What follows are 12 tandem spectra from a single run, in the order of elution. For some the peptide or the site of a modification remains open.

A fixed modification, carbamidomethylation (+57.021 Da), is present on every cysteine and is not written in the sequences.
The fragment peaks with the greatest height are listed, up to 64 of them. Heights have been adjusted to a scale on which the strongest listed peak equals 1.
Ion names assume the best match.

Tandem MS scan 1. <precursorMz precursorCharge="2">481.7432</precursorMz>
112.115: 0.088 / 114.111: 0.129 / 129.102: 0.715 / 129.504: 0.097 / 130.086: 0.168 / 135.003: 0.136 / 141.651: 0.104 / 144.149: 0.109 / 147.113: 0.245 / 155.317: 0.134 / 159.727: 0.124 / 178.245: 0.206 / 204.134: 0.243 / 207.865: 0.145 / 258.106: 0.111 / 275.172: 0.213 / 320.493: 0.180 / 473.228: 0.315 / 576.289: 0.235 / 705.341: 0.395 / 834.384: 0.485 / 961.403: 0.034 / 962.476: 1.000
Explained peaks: no ion series assigned
Top candidate: unidentified

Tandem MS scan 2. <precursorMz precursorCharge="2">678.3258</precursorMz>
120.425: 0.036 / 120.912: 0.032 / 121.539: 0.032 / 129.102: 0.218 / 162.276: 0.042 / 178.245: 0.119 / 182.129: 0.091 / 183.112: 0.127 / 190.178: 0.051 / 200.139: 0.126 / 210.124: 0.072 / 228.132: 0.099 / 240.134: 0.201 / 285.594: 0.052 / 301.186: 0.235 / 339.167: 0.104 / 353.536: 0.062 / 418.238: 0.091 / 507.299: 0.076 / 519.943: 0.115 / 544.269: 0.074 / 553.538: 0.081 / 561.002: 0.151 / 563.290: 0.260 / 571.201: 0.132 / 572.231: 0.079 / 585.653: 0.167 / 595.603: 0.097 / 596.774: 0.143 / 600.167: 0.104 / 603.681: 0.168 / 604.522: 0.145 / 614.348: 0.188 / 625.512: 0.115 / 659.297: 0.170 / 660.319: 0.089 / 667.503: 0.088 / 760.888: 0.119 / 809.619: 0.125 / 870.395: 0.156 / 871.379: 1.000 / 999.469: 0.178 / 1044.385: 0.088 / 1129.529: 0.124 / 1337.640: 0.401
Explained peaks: 871.379 y8, 301.186 y3, 129.102 y1-H2O, 999.469 y9, 659.297 y6, 200.139 a2, 339.167 b3-H2O, 228.132 b2, 544.269 y5, 210.124 b2-H2O
Top candidate: QVEKPDDQN(deam)GPK
Confidence in the match: very strong, 98%
Modifications: deamidation on N9; Bond coverage: 6 of 11; Order taken from the database: Q1-V2, P5-D6, Q8-N9, G10-K12

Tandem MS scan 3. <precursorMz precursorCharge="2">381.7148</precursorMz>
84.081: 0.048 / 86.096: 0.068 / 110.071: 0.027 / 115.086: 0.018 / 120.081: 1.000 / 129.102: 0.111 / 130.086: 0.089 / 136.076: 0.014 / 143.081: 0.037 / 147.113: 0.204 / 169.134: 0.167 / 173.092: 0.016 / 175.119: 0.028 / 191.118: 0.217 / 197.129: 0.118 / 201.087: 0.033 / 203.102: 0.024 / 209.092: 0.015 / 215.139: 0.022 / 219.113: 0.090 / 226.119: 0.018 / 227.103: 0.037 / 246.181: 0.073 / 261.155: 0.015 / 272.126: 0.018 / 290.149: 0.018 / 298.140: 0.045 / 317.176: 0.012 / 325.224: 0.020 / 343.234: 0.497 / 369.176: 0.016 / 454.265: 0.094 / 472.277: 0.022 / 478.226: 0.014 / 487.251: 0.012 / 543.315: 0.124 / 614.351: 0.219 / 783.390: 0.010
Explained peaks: 120.081 Imm-F, 343.234 y3, 614.351 y6, 191.118 a2, 147.113 y1, 169.134 int. PV-CO, 543.315 y5, 197.129 int. PV, 129.102 y1-H2O, 454.265 y4-H2O, 219.113 b2, 130.086 y1-NH3, 246.181 y2, 84.081 Imm-K-NH3, 298.140 int. AEP, 227.103 int. EP, 143.081 int. AA, 201.087 int. AE, 472.277 y4, 325.224 y3-H2O, 290.149 b3, 115.086 int. AA-CO, 272.126 int. AAE, 369.176 int. AAEP, 173.092 int. AE-CO, 209.092 int. EP-H2O
Top candidate: FAAEPVK isolated at M+1
Confidence in the match: very strong, 99%
Modifications: none; Bond coverage: 6 of 6; Order taken from the database: none

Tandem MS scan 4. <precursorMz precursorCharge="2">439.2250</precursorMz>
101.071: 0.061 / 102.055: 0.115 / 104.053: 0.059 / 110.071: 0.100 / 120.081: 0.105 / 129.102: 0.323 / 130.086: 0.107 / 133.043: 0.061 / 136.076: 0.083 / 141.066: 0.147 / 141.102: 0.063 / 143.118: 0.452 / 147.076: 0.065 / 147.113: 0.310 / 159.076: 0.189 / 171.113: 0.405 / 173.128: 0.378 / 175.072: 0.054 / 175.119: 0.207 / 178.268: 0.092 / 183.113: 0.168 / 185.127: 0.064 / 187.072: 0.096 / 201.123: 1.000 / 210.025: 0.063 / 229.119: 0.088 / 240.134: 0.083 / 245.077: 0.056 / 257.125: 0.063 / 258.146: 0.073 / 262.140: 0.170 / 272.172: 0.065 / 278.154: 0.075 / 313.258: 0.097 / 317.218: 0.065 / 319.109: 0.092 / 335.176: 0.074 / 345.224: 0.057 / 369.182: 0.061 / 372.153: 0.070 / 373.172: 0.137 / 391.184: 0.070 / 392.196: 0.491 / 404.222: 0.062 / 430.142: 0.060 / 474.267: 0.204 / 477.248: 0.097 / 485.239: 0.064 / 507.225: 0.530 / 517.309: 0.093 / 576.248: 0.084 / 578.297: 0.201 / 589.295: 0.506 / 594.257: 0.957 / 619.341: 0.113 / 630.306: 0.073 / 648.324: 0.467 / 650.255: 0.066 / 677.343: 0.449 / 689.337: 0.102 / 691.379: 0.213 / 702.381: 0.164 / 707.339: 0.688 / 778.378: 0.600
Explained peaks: 594.257 y6, 707.339 y7, 778.378 y8, 507.225 y5, 392.196 y4, 143.118 a2, 171.113 b2, 129.102 y1-H2O, 147.113 y1, 373.172 int. LSN(deam)G, 130.086 y1-NH3, 689.337 y7-H2O, 576.248 y6-H2O, 278.154 y2, 335.176 y3, 104.053 Imm-M
Top candidate: VALSN(deam)GGMK
Confidence in the match: very strong, 99%
Modifications: deamidation on N5; Bond coverage: 8 of 8; Order taken from the database: none

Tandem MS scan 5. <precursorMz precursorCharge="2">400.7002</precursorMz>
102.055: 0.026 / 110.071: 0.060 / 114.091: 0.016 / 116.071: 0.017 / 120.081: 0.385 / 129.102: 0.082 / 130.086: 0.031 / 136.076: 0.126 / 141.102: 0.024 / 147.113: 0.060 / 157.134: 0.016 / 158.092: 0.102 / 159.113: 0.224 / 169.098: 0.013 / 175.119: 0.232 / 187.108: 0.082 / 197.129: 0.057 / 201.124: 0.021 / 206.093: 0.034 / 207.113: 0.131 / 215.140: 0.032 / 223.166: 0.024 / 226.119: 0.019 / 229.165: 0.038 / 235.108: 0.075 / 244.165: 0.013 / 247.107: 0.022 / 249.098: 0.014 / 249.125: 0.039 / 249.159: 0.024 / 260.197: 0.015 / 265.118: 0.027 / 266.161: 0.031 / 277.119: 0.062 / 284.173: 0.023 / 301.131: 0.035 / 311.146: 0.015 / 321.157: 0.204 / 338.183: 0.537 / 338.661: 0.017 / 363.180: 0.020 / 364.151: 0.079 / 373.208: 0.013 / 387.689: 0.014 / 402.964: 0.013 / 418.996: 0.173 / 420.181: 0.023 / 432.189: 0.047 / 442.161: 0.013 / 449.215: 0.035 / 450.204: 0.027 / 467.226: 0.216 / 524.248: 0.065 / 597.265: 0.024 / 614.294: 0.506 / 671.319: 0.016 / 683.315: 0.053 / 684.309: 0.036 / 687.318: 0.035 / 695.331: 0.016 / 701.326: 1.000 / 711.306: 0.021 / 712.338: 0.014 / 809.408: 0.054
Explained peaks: 338.183 b3, 467.226 b4, 129.102 y1-H2O, 524.248 b5, 110.071 Imm-H, 147.113 y1, 449.215 b4-H2O, 130.086 y1-NH3, 102.055 Imm-E, 201.124 b2
Top candidate: LSHEGEK isolated at M+1
Confidence in the match: strong, 90%
Modifications: none; Bond coverage: 5 of 6; Order taken from the database: L1-S2

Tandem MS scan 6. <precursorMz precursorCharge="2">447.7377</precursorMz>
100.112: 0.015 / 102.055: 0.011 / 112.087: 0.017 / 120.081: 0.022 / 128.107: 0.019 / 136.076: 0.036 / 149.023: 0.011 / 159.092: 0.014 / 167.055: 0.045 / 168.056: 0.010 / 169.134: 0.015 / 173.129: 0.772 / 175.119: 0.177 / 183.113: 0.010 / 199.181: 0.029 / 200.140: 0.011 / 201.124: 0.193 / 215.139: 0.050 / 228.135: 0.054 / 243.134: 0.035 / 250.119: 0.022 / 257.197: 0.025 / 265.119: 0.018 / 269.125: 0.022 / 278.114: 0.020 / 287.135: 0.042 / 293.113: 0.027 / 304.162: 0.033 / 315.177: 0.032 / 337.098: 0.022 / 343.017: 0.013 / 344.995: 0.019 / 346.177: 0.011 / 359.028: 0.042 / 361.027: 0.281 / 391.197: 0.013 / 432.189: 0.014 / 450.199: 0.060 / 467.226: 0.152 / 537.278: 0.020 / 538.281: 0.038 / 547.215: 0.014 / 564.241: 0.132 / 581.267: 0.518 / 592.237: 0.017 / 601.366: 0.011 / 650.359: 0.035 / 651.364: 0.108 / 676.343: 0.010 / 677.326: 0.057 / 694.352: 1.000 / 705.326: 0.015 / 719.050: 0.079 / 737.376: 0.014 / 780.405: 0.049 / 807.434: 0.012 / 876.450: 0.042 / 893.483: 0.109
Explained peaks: 694.352 y5, 173.129 a2, 581.267 y4, 201.124 b2, 175.119 y1, 467.226 y3, 564.241 y4-NH3, 450.199 y3-NH3, 677.326 y5-NH3, 228.135 int. LN, 287.135 y2-NH3, 136.076 Imm-Y, 304.162 y2, 293.113 int. YE, 250.119 int. NY-CO, 278.114 int. NY, 265.119 int. YE-CO, 112.087 Imm-R-NH3, 391.197 int. LNY, 807.434 y6, 102.055 Imm-E, 200.140 int. LN-CO, 676.343 y5-H2O, 183.113 b2-H2O
Top candidate: SLLNYER
Confidence in the match: very strong, 99%
Modifications: none; Bond coverage: 6 of 6; Order taken from the database: none

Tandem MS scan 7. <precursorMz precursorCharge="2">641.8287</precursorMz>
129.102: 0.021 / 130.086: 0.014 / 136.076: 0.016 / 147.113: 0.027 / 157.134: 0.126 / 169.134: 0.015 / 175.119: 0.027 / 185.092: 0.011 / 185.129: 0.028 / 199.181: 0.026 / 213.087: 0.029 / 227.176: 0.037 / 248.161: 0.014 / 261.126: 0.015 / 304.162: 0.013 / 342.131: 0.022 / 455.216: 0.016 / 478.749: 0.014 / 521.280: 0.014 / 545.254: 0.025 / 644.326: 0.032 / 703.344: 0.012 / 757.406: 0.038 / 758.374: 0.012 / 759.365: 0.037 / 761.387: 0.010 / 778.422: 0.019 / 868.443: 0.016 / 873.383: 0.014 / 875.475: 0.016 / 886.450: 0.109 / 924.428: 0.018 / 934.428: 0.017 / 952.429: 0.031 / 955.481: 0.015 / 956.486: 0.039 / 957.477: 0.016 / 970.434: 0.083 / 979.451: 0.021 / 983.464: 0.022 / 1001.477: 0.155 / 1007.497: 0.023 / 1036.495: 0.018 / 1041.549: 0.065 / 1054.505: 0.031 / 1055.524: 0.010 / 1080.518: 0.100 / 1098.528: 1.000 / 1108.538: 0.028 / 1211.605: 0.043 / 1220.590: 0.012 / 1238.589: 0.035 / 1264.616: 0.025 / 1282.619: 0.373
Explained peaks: no ion series assigned
Top candidate: none found

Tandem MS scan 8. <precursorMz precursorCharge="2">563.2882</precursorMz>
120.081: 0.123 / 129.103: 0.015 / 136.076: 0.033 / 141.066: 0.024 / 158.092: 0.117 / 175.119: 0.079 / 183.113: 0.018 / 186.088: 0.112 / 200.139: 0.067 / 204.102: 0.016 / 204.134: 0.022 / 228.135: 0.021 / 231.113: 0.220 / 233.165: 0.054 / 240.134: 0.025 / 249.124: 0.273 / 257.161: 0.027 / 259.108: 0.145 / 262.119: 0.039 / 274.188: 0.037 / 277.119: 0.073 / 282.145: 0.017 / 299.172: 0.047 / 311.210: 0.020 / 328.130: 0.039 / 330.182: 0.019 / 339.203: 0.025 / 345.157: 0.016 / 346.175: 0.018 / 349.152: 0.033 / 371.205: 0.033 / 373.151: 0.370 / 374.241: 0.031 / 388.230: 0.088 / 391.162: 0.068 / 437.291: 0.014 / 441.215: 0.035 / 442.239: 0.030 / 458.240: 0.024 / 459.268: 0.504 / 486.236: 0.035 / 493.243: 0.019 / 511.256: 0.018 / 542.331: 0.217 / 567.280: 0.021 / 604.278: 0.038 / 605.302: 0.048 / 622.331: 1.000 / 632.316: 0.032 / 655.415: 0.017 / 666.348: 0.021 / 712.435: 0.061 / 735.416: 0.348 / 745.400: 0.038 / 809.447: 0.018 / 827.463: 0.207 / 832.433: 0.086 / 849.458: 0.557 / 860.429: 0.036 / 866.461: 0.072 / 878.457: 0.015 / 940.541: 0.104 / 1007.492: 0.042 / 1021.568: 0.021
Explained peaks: 622.331 y5, 849.458 y7, 459.268 y4, 373.151 b3-H2O, 735.416 y6, 249.124 a2, 259.108 b2-H2O, 120.081 Imm-F, 158.092 y1-NH3, 186.088 int. AN, 388.230 y3, 832.433 y7-NH3, 175.119 y1, 277.119 b2, 391.162 b3, 200.139 int. NL-CO, 605.302 y5-NH3, 262.119 int. FN, 274.188 y2, 486.236 b4-H2O, 371.205 y3-NH3, 349.152 int. YAN, 136.076 Imm-Y, 442.239 y4-NH3, 257.161 y2-NH3, 228.135 int. NL
Top candidate: EFNLYANVR
Confidence in the match: very strong, 99%
Modifications: none; Bond coverage: 7 of 8; Order taken from the database: E1-F2

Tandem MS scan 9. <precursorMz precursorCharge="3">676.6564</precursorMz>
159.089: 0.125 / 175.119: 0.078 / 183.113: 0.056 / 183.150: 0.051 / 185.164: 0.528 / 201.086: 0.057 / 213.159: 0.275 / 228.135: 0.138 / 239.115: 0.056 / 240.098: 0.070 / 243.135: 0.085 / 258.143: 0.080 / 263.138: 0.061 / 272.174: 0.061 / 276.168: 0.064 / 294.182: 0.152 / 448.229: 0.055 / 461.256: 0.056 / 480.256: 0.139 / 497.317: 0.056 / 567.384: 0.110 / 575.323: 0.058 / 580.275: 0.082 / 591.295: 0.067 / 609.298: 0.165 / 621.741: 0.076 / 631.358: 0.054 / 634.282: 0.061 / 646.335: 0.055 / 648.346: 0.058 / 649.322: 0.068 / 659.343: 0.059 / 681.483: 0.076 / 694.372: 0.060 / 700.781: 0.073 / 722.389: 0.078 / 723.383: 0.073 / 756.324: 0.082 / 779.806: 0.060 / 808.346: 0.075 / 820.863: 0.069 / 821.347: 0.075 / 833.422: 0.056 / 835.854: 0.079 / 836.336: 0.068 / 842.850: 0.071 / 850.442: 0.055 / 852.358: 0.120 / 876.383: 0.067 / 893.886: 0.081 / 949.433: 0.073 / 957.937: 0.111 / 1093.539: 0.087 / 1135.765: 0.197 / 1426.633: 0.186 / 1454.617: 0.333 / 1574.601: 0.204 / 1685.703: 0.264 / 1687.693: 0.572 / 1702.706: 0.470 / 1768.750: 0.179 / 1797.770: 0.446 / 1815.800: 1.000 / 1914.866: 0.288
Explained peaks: no ion series assigned
Top candidate: unassigned

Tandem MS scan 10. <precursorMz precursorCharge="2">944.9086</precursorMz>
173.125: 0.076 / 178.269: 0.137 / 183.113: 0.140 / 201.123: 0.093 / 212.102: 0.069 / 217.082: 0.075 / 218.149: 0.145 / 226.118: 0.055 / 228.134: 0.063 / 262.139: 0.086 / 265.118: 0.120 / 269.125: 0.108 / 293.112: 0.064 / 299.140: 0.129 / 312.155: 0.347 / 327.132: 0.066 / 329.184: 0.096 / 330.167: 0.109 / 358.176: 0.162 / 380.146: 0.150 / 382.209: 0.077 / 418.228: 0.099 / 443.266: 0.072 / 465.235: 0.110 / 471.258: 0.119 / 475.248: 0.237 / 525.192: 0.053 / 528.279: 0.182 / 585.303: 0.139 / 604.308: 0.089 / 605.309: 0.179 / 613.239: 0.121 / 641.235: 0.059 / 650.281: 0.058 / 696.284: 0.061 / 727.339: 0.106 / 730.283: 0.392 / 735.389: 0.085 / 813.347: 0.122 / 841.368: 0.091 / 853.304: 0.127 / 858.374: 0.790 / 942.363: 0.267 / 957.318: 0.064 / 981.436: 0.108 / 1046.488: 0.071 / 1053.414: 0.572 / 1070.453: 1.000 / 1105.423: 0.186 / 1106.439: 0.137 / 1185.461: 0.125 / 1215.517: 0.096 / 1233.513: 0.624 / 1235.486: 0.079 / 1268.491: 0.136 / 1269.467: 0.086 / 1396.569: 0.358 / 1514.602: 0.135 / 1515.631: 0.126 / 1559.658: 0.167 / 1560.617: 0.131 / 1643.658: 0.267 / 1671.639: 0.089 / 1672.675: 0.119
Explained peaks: 1070.453 y9, 858.374 y7, 1233.513 y10, 1053.414 y9-NH3, 1396.569 y11, 312.155 b3-H2O, 1643.658 a13, 1559.658 y12, 380.146 int. SEY, 218.149 y2, 183.113 b2-H2O, 299.140 int. YY-CO, 265.118 int. EY-CO, 330.167 b3, 727.339 y6, 1215.517 y10-H2O, 201.123 b2, 841.368 y7-NH3, 1671.639 b13, 173.125 a2, 217.082 int. SE, 212.102 int. PN, 327.132 int. YY, 293.112 int. EY
Top candidate: LSEYYYPDMPNFEAK with a sodium ion in place of a proton (+21.982 Da); the site is not settled
Confidence in the match: strong, 90%

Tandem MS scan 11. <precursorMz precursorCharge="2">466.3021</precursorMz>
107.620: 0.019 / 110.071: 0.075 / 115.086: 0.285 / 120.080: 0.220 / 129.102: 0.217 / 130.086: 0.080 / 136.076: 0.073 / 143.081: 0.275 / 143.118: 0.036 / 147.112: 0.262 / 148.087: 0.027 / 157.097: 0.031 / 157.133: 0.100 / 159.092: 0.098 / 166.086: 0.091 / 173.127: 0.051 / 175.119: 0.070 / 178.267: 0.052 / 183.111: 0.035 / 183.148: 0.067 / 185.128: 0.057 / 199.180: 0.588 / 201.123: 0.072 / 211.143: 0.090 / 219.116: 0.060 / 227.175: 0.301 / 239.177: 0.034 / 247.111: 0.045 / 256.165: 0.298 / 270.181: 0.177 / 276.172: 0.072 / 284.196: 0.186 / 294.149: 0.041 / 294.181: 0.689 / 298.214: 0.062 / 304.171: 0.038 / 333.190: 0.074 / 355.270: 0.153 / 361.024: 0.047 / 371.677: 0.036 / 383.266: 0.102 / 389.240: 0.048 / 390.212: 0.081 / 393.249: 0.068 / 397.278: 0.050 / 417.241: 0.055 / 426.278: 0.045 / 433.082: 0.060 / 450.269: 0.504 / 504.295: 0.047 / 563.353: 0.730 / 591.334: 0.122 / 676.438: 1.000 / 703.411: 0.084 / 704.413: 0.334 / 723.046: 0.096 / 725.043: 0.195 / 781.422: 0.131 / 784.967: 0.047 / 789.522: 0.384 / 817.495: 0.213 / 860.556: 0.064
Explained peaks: 676.438 y6, 563.353 y5, 294.181 y2, 199.180 int. IL-CO, 450.269 y4, 789.522 y7, 227.175 int. IL, 256.165 b3, 115.086 a2, 143.081 b2, 147.112 y1, 120.080 Imm-F, 129.102 y1-H2O, 284.196 int. LLG, 270.181 int. LGV, 383.266 int. LLGV, 157.133 int. AI-CO, 130.086 y1-NH3, 276.172 y2-H2O, 393.249 y3, 860.556 y8, 298.214 int. AIL, 185.128 int. AI, 397.278 int. ILLG, 157.097 int. GV
Top candidate: AAILLGVFK
Confidence in the match: very strong, 99%
Modifications: none; Bond coverage: 8 of 8; Order taken from the database: none

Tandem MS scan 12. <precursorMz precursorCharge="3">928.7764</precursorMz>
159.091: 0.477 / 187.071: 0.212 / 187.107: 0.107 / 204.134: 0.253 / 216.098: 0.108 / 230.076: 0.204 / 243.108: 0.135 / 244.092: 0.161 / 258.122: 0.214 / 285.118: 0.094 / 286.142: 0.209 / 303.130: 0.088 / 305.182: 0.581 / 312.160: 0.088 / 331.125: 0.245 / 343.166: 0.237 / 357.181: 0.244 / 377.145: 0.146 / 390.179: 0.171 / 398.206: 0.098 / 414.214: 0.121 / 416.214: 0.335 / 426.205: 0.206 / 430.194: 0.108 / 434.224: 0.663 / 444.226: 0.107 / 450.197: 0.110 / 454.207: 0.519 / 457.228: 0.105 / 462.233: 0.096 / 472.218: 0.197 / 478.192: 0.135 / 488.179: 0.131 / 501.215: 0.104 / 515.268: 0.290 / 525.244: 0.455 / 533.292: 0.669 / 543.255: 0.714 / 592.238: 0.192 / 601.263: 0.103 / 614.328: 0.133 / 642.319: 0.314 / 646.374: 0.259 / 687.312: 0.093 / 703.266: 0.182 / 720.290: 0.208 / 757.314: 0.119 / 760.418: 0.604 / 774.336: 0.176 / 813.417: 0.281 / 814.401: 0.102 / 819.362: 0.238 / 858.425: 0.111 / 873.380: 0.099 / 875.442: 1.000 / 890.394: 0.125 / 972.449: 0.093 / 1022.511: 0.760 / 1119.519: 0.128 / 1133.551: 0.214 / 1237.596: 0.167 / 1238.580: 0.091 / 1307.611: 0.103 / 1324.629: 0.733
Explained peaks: 875.442 y8, 1022.511 y9, 1324.629 y12, 543.255 b5, 533.292 y5, 434.224 y4, 760.418 y7, 305.182 y3, 454.207 b4-H2O, 159.091 Imm-W, 525.244 b5-H2O, 416.214 y4-H2O, 642.319 b6, 646.374 y6, 204.134 y2, 331.125 int. SDQ, 258.122 int. WA, 1133.551 y10-NH3, 187.071 b2, 286.142 b3, 230.076 int. N(deam)N, 472.218 b4, 390.179 int. QFN, 1237.596 y11, 244.092 int. DQ, 377.145 int. FN(deam)N, 243.108 int. NQ, 478.192 int. SDQF, 614.328 a6, 1119.519 b10, 414.214 int. GVWA, 858.425 y8-NH3, 450.197 int. SSQF, 430.194 int. VSDQ, 216.098 int. SQ, 187.107 y2-NH3, 444.226 a4, 1307.611 y12-NH3, 285.118 int. SSQ-H2O, 972.449 b9, 303.130 int. SSQ
Top candidate: EGVWAVSDQFNQVSSQFN(deam)NIVETGK
Confidence in the match: strong, 95%
Modifications: deamidation on N18; Bond coverage: 17 of 24; Order taken from the database: E1-G2, S7-Q9, N11-V13, S15-Q16, G24-K25

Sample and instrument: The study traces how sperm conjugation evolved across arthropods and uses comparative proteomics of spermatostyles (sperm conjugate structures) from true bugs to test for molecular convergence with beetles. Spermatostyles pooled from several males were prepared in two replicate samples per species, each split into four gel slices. The sample: organism: Cuerna striata; material: spermatostyles (pooled from several males); extract: SDS-PAGE gel slice, in-gel tryptic digest; fraction: gel slice 3. Digest: trypsin. For these measurements the instrument was Orbitrap Fusion Lumos.